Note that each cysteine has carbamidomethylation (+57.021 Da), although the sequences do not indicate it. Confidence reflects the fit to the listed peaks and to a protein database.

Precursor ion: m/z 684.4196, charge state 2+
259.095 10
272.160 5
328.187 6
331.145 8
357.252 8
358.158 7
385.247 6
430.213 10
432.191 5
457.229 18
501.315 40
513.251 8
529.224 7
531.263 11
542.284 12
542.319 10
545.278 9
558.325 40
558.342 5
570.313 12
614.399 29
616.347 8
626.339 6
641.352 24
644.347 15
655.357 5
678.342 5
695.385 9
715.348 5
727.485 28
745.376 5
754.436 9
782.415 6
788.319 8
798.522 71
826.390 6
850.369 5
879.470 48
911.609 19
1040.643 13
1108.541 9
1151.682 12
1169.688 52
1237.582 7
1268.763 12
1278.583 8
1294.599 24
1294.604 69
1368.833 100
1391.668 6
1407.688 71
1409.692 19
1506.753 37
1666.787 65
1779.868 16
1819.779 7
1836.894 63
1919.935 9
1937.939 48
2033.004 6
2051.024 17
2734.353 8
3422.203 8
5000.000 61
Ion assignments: 501.315 y4+ | 614.399 y5+ | 727.485 y6+ | 798.522 y7+ | 911.609 y8+ | 1040.643 y9+ | 1169.688 y10+ | 1268.763 y11+ | 328.187 b3+ | 457.229 b4+ | 570.313 b5+ | 641.352 b6+ | 754.436 b7+ | 1151.682 y10-H2O+ | 542.319 a5+
First choice: VVEEIAIIPTKR, very high
Chemical formula: C62H110N16O18
Mass error: +4.6 ppm
Matched intensity: 27%
Probably mixed in: LTGICVIGENDPSHPNTVK (3+, m/z 684.35): 272.160 b3+ | 385.247 b4+ | 545.278 b5+ | 558.325 y5+ | 644.347 b6+ | 695.385 y6+ | 782.415 y7+ | 879.470 y8+ | 1108.541 y10+ | 1237.582 y11+ | 1294.604 y12+ | 1407.688 y13+ | 1506.753 y14+ | 1666.787 y15+ | 1779.868 y16+ | 1836.894 y17+ | 1937.939 y18+

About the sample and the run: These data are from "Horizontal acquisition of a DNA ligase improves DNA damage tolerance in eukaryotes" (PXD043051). The sample originates from Adineta vaga. Experimental condition: material: whole animal soluble protein extract. Proteins were subjected to digestion with trypsin. Mass spectrometer used: timsTOF Pro.